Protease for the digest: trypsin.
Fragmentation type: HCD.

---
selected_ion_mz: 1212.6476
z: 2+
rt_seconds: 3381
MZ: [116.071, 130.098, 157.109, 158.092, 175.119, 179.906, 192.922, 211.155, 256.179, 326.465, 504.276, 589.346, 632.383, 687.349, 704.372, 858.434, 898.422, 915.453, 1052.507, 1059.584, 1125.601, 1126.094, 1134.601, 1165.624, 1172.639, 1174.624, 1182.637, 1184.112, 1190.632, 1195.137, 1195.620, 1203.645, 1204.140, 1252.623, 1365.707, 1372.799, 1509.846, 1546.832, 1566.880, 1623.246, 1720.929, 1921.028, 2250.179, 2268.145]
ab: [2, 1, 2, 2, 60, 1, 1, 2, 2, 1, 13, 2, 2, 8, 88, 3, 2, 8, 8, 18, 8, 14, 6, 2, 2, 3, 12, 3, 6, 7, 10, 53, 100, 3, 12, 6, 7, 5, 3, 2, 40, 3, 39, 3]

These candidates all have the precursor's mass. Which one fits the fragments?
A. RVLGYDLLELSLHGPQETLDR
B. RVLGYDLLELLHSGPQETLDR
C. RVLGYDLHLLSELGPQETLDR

RVLGYDLLELSLHGPQETLDR, choice A.

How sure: 0.99
Peak identities: 175.119 -> y1 | 504.276 -> y4 | 858.434 -> y7 | 915.453 -> y8 | 1052.507 -> y9 | 1252.623 -> y11 | 1365.707 -> y12 | 1720.929 -> y15 | 2268.145 -> y20 | 1134.601 -> y20²⁺ | 256.179 -> b2 | 589.346 -> b5 | 704.372 -> b6 | 1059.584 -> b9 | 1372.799 -> b12 | 1509.846 -> b13 | 1566.880 -> b14 | 1921.028 -> b17 | 2250.179 -> b20 | 1125.601 -> b20²⁺ | 157.109 -> y1-H2O | 158.092 -> y1-NH3 | 898.422 -> y8-NH3 | 1126.094 -> y20-NH3²⁺ | 687.349 -> b6-NH3 | 1203.645 -> parent-H2O²⁺ | 1204.140 -> parent-NH3²⁺